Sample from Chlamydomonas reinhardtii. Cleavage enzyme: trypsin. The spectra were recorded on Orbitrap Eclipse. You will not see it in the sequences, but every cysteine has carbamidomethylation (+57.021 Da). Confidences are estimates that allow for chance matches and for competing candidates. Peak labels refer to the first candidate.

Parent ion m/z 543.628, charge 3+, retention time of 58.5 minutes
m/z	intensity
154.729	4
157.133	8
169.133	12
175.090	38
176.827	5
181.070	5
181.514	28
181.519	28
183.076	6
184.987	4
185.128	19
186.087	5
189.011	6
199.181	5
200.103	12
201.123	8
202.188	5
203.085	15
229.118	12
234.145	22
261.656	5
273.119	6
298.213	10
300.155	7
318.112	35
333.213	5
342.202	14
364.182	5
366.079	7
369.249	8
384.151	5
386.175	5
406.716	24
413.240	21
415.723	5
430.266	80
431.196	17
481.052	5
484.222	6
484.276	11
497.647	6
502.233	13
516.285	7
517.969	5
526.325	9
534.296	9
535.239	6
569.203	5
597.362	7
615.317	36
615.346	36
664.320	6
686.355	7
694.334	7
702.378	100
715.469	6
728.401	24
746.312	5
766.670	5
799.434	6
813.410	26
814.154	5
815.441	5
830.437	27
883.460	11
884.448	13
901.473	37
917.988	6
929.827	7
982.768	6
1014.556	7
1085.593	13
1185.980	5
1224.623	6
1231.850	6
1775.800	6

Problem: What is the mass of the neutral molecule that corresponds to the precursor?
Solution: Result 1627.862 Da; calc: (m/z − 1.00728) × 3.

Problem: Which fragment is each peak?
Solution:
y2	234.145
y3	333.213
y4	430.266
y6	615.346
y7	702.378
y8	830.437
y8++	415.723
y9	901.473
y10	1014.556
y11	1085.593
b2	203.085
b3	318.112
b4	431.196
b6	615.317
b7	728.401
b8	799.434
y4-NH3	413.240
y8-NH3	813.410
y8-H2O++	406.716
y9-H2O	883.460
y9-NH3	884.448
y11-H2O++	534.296
a2	175.090
int. IA-CO	157.133
int. IA	185.128
int. GQ	186.087
int. AQ	200.103
int. DL-CO	201.123
int. DL	229.118
int. QSG	273.119
int. LIA	298.213
int. DLI	342.202
int. IALA	369.249

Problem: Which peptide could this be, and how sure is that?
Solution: AMDLIALAQSGQPVSK - near certain, 99%

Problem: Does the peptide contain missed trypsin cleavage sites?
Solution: Missed sites: 0.

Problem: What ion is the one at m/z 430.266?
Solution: The peak at m/z 430.266 is assigned to y4, which represents the last 4 residues (PVSK), charge 1+.

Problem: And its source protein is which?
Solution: Uncharacterized protein (CHLRE_06g260950v5, A0A2K3DMQ6), residues 65 to 80.

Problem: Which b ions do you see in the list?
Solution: b2, b3, b4, b6, b7 and b8.